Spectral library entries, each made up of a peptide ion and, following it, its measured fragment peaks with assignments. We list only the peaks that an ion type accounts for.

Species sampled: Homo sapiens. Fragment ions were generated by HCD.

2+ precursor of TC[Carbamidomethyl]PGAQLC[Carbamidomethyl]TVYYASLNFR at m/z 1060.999
155.082   7 internal PG
175.119   18 y1
226.118   9 internal PGA
242.150   8 internal QL
262.085   32 b2
354.176   52 internal PGAQ
436.230   7 y3
467.263   22 internal PGAQL
627.291   7 internal PGAQLC[Carbamidomethyl]
636.344   20 y5
707.383   18 y6
710.336   7 b7-H2O
870.446   41 y7
930.459   100 y16^2+
1033.512   63 y8
1132.588   24 y9
1233.629   36 y10
1393.659   90 y11
1506.749   64 y12
1634.798   28 y13
1705.852   7 y14
1859.915   52 y16
P(correct): 99%

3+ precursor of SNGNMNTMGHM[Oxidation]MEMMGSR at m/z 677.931
104.053   30 immonium M
110.072   34 immonium H
172.072   11 internal NG
174.087   25 a2
175.119   14 y1
185.056   46 b2-NH3
195.087   22 internal GH
202.082   96 b2
241.093   10 b3-H2O
242.077   25 b3-NH3
259.104   26 b3
319.172   26 y3
356.120   33 b4-NH3
450.211   22 y4
487.162   10 b5-NH3
563.218   15 y9^2+
563.720   15 y9^2+ 13C
581.254   62 y5
591.730   27 y10^2+
657.249   42 y11^2+
671.922   10 parent-H2O^3+
675.775   12 y12-CH4SO^2+
707.774   93 y12^2+
710.296   47 y6
732.796   15 y13-CH4SO^2+
755.791   12 y13-H2O^2+
756.282   30 y13-NH3^2+
764.796   97 y13^2+
798.315   11 y14-CH4SO^2+
830.315   79 y14^2+
841.336   50 y7
883.846   24 y16-CH4SO^2+
887.335   28 y15^2+
887.836   40 y15^2+ 13C
907.335   45 b9
915.848   100 y16^2+
924.373   29 y8-CH4SO
988.371   25 y8
1118.452   13 y10-CH4SO
1182.454   12 y10
1313.495   12 y11
P(correct): 95%